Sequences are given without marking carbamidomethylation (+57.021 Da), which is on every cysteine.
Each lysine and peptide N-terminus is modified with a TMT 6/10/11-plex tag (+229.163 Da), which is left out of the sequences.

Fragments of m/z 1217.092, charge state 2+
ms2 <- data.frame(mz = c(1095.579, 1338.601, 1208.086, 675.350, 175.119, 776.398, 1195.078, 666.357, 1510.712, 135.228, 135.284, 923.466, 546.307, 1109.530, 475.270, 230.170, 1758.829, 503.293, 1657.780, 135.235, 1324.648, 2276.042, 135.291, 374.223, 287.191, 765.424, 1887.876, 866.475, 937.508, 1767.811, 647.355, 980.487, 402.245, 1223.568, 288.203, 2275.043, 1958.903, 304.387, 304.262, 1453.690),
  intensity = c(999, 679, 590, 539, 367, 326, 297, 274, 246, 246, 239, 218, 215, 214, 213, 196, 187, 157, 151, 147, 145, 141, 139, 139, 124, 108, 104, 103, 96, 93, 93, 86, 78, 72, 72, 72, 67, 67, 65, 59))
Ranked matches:
1) GSTAETFGENDGTATVYTNIR, confident
Modifications: only the fixed ones
Elemental formula: C100[13C]4H162N27[15N]O39
Monoisotopic mass: 2432.1659 Da
Intensity explained: 83%
From protein: ABC transporter substrate-binding protein (E8L03_18660, A0ABX6NM77)
Residues: 218-238
Taxon: Oceanidesulfovibrio marinus
Measured neutral mass: 2432.169 Da
Fragment ions: 175.119 -> y1, 230.170 -> whole tag, 287.191 -> b1, 288.203 -> y2, 374.223 -> b2, 402.245 -> y3, 475.270 -> b3, 503.293 -> y4, 546.307 -> b4, 647.355 -> a5, 666.357 -> y5, 675.350 -> b5, 765.424 -> y6, 776.398 -> b6, 866.475 -> y7, 923.466 -> b7, 937.508 -> y8, 980.487 -> b8, 1095.579 -> y10, 1109.530 -> b9, 1208.086 -> p-H2O++, 1223.568 -> b10, 1324.648 -> y12, 1338.601 -> b11, 1453.690 -> y13, 1510.712 -> y14, 1657.780 -> y15, 1758.829 -> y16, 1767.811 -> b16, 1887.876 -> y17, 1958.903 -> y18

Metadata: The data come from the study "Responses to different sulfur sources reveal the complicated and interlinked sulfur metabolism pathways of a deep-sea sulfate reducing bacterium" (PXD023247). Species: Oceanidesulfovibrio marinus. Recorded for this sample: run type: fraction series; strain: CS1; material: cells. Digestion of the proteins employed trypsin. Instrument: Q Exactive Plus (fragmentation by HCD).